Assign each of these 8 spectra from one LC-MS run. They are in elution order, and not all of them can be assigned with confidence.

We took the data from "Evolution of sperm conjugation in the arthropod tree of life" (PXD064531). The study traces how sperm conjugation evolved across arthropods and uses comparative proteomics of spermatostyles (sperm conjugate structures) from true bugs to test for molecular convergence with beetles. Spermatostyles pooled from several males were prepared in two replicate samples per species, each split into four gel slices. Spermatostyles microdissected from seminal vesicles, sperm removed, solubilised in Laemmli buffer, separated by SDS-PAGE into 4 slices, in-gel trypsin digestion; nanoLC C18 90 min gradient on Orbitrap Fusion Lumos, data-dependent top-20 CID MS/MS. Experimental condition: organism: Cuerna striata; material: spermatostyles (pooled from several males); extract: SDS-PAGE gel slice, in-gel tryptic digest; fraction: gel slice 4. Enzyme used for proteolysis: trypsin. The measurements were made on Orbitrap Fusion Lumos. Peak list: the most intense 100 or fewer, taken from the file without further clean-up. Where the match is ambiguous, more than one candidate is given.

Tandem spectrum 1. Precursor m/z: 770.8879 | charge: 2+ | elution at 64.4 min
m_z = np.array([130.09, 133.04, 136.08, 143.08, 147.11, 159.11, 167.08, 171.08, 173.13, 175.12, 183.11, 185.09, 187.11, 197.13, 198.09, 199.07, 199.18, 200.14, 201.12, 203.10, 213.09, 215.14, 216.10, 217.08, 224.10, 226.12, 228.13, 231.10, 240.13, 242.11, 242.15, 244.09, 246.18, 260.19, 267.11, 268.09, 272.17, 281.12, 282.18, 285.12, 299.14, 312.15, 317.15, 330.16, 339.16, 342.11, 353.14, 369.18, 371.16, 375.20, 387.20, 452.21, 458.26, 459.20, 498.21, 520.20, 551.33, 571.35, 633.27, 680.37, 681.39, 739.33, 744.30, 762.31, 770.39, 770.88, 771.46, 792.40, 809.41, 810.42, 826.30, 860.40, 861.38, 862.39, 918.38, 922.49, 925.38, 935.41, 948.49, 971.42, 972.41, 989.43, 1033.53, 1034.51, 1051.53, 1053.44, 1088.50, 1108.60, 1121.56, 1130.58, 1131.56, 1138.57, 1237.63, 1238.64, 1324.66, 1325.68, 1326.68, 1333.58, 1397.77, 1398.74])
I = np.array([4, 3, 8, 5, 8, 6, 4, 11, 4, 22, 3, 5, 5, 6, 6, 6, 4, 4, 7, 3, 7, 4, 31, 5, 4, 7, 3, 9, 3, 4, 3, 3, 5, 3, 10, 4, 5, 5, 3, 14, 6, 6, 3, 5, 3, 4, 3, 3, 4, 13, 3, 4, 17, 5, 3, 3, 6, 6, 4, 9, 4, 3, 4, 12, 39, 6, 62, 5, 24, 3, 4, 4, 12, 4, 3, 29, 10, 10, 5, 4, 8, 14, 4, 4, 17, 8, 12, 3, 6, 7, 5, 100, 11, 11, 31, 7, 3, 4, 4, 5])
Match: NTSVSEIEETFKR picked at isotope +1 [99%]
Assignments: 175.12: y1, 551.33: y4, 680.37: y5, 809.41: y6, 922.49: y7, 1051.53: y8, 1138.57: y9, 1237.63: y10, 1324.66: y11, 216.10: b2, 860.40: b8, 989.43: b9, 792.40: y6-NH3, 1033.53: y8-H2O, 1034.51: y8-NH3, 1121.56: y9-NH3, 198.09: b2-H2O, 199.07: b2-NH3, 285.12: b3-H2O, 971.42: b9-H2O, 972.41: b9-NH3, 159.11: internal SV-CO, 187.11: internal SV, 203.10: internal ET-CO, 213.09: internal ET-H2O, 217.08: internal SE, 231.10: internal ET, 312.15: internal SEI-H2O, 330.16: internal SEI, 459.20: internal SEIE, 1238.64: y10+i, 1325.68: y11+i, 1326.68: y11+2i

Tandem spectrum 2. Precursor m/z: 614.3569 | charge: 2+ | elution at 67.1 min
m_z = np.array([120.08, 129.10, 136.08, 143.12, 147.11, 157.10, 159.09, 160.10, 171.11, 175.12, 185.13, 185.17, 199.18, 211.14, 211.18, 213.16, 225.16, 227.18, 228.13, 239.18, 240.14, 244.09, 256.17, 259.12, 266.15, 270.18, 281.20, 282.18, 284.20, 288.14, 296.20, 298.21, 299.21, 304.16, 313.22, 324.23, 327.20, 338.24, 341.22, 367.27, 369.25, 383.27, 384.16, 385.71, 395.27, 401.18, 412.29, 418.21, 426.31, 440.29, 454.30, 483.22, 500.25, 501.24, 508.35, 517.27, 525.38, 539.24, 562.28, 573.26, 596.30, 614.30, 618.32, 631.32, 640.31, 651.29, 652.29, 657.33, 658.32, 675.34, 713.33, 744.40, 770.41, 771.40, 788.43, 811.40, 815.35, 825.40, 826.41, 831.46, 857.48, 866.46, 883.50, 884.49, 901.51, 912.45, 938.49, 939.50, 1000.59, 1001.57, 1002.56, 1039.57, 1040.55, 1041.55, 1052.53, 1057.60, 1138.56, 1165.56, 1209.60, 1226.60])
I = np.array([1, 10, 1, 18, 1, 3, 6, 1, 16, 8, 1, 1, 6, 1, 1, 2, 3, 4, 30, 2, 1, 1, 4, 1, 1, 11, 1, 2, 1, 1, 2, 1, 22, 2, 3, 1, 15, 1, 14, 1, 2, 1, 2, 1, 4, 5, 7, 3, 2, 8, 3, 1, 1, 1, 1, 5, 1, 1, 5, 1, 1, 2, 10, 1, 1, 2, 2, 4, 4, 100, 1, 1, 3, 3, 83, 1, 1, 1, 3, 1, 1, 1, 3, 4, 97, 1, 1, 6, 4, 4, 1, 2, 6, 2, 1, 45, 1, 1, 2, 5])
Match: unidentified

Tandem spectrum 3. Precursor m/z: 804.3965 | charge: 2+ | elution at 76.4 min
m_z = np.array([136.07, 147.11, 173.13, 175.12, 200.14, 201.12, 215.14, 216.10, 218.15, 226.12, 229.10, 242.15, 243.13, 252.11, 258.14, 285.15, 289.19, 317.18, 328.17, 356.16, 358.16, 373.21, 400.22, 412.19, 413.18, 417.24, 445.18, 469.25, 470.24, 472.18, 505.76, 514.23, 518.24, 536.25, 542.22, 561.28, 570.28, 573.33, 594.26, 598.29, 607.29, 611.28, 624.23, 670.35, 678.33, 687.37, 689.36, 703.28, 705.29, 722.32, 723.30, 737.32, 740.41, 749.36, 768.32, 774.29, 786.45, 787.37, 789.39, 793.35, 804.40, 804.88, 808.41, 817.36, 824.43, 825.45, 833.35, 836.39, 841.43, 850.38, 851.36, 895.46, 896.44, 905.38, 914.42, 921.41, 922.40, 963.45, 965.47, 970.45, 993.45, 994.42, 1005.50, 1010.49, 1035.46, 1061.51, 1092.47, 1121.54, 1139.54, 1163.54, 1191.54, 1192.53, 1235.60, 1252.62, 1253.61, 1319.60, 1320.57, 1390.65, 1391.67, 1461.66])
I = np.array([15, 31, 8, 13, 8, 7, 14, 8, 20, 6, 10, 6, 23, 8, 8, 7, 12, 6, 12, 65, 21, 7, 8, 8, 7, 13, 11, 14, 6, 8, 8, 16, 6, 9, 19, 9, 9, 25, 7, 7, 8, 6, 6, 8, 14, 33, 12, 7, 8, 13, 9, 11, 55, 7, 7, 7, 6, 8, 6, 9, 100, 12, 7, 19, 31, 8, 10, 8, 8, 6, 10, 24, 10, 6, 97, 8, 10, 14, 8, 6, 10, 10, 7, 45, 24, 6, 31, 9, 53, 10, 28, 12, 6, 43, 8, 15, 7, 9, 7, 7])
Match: C[Pyro-carbamidomethyl]LVLEDAHNGVQAAK [75%]; alternatively something else [25%]
Assignments: 147.11: y1, 218.15: y2, 289.19: y3, 417.24: y4, 573.33: y6, 687.37: y7, 824.43: y8, 895.46: y9, 1010.49: y10, 505.76: y10²⁺, 1139.54: y11, 570.28: y11²⁺, 1252.62: y12, 356.16: b3, 469.25: b4, 598.29: b5, 921.41: b8, 1035.46: b9, 518.24: b9²⁺, 1092.47: b10, 1191.54: b11, 1319.60: b12, 1390.65: b13, 1461.66: b14, 200.14: y2-H2O, 201.12: y2-NH3, 400.22: y4-NH3, 670.35: y7-NH3, 993.45: y10-NH3, 1121.54: y11-H2O, 561.28: y11-H2O²⁺, 1235.60: y12-NH3, 722.32: b14-H2O²⁺, 229.10: a2, 328.17: a3, 1163.54: a11, 215.14: internal LE-CO, 243.13: internal LE, 252.11: internal HN, 285.15: internal GVQ, 358.16: internal LED, 1192.53: b11+i

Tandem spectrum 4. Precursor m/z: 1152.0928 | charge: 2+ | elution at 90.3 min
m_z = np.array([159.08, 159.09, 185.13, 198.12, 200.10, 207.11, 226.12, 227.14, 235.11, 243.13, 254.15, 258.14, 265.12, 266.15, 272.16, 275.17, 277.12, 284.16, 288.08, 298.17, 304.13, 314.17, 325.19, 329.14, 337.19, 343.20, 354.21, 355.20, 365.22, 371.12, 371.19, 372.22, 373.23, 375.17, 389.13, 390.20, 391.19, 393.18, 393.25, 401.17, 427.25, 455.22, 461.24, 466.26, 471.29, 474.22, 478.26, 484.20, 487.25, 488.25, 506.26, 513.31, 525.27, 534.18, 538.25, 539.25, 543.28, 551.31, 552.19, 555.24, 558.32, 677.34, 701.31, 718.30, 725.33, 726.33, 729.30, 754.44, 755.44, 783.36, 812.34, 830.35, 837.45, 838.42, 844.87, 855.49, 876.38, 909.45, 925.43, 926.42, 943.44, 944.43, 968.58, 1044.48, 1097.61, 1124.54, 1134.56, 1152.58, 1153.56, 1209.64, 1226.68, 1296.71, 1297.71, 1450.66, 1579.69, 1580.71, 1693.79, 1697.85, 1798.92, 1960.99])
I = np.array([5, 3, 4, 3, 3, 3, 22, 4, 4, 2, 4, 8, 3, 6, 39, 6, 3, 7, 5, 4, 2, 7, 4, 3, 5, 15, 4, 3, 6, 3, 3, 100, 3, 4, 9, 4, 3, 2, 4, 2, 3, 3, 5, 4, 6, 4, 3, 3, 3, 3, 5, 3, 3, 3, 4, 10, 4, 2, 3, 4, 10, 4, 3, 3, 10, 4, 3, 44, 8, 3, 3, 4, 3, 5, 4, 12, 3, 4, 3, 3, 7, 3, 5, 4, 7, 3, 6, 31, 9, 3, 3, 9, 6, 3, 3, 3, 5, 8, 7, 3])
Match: SALAYTN[Deamidated]GDIAQELTPVSVPQK [90%]
Assignments: 275.17: y2, 372.22: y3, 471.29: y4, 558.32: y5, 754.44: y7, 855.49: y8, 968.58: y9, 1097.61: y10, 1296.71: y12, 1960.99: y18, 159.08: b2, 272.16: b3, 343.20: b4, 506.26: b5, 258.14: y2-NH3, 354.21: y3-H2O, 355.20: y3-NH3, 254.15: b3-H2O, 325.19: b4-H2O, 488.25: b5-H2O, 876.38: b9-H2O, 478.26: a5, 185.13: internal AL, 198.12: internal PQ-CO, 200.10: internal AQ, 207.11: internal AY-CO, 226.12: internal PQ, 235.11: internal AY, 243.13: internal EL, 265.12: internal YT, 266.15: internal PVS-H2O, 284.16: internal PVS, 288.08: internal N[Deamidated]GD, 298.17: internal TPV, 329.14: internal AQE, 371.19: internal QEL, 389.13: internal TN[Deamidated]GD, 401.17: internal N[Deamidated]GDI, 373.23: y3+i, 755.44: y7+i, 1297.71: y12+i

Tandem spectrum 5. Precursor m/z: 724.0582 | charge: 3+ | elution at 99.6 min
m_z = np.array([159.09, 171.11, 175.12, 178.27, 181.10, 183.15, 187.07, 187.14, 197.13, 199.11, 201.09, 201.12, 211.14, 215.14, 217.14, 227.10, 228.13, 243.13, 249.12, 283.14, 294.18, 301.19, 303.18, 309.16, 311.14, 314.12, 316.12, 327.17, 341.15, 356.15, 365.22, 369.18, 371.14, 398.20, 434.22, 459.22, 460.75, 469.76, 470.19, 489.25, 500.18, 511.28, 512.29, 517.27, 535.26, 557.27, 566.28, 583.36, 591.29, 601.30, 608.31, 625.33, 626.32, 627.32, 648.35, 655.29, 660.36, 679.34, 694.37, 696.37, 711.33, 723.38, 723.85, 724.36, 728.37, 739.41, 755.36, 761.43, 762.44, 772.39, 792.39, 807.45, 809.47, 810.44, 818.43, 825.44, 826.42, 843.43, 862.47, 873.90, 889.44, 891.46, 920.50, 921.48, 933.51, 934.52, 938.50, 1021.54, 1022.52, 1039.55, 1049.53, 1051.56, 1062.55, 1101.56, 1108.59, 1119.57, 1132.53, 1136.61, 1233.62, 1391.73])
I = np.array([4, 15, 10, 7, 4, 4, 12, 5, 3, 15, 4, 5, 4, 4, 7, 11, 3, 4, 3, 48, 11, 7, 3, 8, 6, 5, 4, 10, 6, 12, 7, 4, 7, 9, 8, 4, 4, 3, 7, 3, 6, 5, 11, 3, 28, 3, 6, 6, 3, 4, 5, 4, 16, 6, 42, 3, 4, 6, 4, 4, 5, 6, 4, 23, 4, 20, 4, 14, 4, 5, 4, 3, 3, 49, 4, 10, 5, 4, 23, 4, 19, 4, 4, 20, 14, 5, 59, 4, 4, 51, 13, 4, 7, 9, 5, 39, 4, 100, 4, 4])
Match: unassigned

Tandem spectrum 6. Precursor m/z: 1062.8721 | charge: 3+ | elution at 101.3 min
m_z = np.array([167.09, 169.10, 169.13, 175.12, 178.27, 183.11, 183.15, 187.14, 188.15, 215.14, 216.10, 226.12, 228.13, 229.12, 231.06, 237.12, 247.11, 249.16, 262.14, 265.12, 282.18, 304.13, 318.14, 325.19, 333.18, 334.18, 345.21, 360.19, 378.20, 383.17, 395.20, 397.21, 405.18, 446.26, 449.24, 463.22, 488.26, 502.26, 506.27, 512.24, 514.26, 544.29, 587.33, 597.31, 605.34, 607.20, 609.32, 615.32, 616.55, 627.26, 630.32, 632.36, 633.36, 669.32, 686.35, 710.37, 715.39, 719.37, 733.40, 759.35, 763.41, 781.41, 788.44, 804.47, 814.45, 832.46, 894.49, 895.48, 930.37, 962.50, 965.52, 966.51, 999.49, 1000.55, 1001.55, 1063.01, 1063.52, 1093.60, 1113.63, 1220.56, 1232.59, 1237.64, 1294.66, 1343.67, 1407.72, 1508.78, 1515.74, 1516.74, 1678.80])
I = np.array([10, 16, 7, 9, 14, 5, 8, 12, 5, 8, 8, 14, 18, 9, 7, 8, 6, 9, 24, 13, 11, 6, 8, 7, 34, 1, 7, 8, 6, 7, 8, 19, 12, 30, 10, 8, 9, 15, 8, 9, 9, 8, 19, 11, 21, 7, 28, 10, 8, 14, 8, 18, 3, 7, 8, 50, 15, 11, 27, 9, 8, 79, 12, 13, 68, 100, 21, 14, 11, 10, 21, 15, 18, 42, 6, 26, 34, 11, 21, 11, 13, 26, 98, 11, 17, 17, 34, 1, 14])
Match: INPLH[Carbamidomethyl]TVPAIDDDGYTLGGSQAIATYLADK [70%]; alternatively something else [30%]
Assignments: 262.14: y2, 333.18: y3, 167.09: y3²⁺, 446.26: y4, 609.32: y5, 710.37: y6, 781.41: y7, 894.49: y8, 965.52: y9, 1237.64: y12, 1294.66: y13, 1508.78: y15, 228.13: b2, 325.19: b3, 632.36: b5, 733.40: b6, 832.46: b7, 1000.55: b9, 1113.63: b10, 1515.74: b14, 1678.80: b15, 615.32: b5-NH3, 715.39: b6-H2O, 814.45: b7-H2O, 804.47: a7, 169.10: internal PA, 187.14: internal TL-CO, 215.14: internal TL, 216.10: internal SQ, 229.12: internal ID, 231.06: internal DD, 237.12: internal YT-CO, 247.11: internal YT-H2O, 265.12: internal YT, 282.18: internal PAI, 360.19: internal YTL-H2O, 378.20: internal YTL, 395.20: internal H[Carbamidomethyl]TV, 397.21: internal PAID, 449.24: internal IATY, 463.22: internal YLAD, 506.27: internal PLH[Carbamidomethyl]T, 512.24: internal PAIDD, 605.34: internal PLH[Carbamidomethyl]TV, 627.26: internal PAIDDD, 633.36: b5+i, 1001.55: b9+i, 1516.74: b14+i

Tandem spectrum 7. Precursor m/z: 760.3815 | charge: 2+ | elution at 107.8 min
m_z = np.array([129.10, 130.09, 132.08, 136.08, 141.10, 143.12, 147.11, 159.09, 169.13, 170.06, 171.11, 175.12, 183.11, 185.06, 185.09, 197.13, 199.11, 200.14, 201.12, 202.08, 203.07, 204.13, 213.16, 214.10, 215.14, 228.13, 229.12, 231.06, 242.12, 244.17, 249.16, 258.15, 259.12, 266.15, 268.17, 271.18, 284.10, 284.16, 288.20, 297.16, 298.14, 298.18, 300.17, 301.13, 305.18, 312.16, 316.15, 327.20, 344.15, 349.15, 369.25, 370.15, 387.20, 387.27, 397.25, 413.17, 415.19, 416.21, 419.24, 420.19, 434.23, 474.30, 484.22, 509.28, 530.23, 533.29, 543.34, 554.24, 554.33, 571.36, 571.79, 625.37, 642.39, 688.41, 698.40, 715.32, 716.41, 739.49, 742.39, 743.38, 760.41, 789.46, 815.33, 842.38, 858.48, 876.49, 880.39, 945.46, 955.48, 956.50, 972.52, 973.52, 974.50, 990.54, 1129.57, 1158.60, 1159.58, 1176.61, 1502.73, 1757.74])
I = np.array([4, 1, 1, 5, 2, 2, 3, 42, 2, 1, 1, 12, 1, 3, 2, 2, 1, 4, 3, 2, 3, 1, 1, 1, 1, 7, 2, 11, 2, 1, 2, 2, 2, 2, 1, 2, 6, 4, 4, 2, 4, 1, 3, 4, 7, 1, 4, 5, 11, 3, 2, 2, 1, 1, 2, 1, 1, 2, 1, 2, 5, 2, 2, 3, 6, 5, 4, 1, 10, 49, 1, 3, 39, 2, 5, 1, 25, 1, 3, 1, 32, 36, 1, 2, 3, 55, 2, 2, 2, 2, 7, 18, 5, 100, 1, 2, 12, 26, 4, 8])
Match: DDLWNSFAPSVLR [99%]
Assignments: 175.12: y1, 288.20: y2, 387.27: y3, 474.30: y4, 571.36: y5, 642.39: y6, 789.46: y7, 876.49: y8, 990.54: y9, 1176.61: y10, 231.06: b2, 344.15: b3, 530.23: b4, 271.18: y2-NH3, 554.33: y5-NH3, 625.37: y6-NH3, 858.48: y8-H2O, 973.52: y9-NH3, 1158.60: y10-H2O, 1159.58: y10-NH3, 203.07: a2, 316.15: a3, 185.09: internal PS, 201.12: internal DL-CO, 202.08: internal NS, 213.16: internal VL, 229.12: internal DL, 266.15: internal PSV-H2O, 284.16: internal PSV, 300.17: internal LW, 301.13: internal WN, 349.15: internal NSF, 397.25: internal PSVL, 420.19: internal NSFA, 159.09: imm(W)

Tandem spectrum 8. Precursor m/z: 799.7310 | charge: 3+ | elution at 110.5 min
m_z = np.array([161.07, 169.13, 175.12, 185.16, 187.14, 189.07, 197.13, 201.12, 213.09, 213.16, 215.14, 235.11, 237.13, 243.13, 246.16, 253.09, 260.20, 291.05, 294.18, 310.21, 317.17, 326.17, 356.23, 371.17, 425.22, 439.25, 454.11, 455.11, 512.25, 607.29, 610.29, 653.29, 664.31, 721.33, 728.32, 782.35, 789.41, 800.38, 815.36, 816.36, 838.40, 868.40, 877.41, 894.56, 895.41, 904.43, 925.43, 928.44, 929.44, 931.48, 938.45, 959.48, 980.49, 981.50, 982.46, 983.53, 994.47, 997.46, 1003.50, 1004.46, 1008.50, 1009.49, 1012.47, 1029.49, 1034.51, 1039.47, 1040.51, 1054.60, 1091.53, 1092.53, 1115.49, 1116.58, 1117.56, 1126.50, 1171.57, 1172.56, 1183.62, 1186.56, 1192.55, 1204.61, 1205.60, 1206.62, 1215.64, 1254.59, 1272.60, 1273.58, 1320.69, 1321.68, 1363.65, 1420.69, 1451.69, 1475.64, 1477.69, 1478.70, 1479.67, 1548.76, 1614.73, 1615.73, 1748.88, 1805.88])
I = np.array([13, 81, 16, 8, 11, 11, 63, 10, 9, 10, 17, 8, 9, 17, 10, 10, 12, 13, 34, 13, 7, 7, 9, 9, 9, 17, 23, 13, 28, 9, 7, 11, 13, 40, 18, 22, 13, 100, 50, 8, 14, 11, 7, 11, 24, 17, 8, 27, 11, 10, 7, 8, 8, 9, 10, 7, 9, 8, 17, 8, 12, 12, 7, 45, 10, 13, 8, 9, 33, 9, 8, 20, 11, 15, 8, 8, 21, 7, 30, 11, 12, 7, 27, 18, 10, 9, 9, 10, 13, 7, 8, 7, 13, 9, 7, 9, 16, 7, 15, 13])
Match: PVIELTEHDGLYTLSSESMFK picked at isotope +1 [90%]
Assignments: 294.18: y2, 425.22: y3, 512.25: y4, 728.32: y6, 815.36: y7, 928.44: y8, 1029.49: y9, 1192.55: y10, 1477.69: y13, 1614.73: y14, 197.13: b2, 310.21: b3, 439.25: b4, 1034.51: b9, 1091.53: b10, 1204.61: b11, 1012.47: y9-NH3, 169.13: a2, 816.36: y7+i, 929.44: y8+i, 1092.53: b10+i, 1478.70: y13+i, 1615.73: y14+i